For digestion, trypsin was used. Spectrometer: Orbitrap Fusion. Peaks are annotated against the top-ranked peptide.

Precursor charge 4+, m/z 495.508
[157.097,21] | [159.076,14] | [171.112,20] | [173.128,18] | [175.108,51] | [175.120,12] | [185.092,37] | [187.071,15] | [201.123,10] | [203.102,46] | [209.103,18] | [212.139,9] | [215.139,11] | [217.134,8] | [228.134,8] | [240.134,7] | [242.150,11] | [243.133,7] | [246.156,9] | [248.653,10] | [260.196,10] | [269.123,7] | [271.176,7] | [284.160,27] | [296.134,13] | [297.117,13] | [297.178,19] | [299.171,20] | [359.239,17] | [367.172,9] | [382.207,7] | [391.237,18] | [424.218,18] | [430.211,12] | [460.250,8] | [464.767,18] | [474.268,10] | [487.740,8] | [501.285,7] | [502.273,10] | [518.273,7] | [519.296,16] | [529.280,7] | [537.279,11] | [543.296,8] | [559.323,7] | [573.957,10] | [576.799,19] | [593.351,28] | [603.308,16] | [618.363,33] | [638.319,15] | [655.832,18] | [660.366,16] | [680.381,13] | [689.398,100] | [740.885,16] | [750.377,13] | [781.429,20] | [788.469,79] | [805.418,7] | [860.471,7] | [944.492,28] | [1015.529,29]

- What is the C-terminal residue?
  It is arginine (R).

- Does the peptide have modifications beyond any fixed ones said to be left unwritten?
  No.

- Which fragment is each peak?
  y1 (175.120), y2 (246.156), y3 (359.239), y4++ (248.653), y5 (593.351), y5++ (297.178), y6 (680.381), y7 (781.429), y8 (944.492), y9 (1015.529), y10++ (576.799), y12++ (655.832), y14++ (740.885), b3 (242.150), y11-H2O++ (603.308), internal SAH (296.134), internal GAGL (299.171), internal SAHA (367.172)

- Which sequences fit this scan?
  AGIEGAGLSAHAYTSPHLAR (prob. 99%)
Probable co-eluting peptide: TTVAVQMLK, 2+, precursor 495.79. Ions: b2 (203.102), y2 (260.196), y3 (391.237), y4 (519.296), y5 (618.363), y6 (689.398), y7 (788.469)